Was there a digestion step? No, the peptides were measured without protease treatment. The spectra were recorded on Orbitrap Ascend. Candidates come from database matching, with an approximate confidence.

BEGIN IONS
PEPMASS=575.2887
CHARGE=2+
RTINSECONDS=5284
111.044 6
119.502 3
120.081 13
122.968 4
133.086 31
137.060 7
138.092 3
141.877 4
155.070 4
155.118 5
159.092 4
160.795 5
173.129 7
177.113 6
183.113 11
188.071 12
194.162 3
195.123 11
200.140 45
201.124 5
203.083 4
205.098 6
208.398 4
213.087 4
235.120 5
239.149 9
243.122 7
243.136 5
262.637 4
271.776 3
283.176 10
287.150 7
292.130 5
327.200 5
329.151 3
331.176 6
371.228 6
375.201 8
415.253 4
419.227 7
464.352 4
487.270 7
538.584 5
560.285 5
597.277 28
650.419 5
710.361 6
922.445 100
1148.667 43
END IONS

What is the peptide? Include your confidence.
NLPDIPHASW (0.99)

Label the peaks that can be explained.
159.092  imm(W)
200.140  a2
205.098  y1
292.130  y2
560.285  internal PDIPH
597.277  y5
710.361  y6
922.445  y8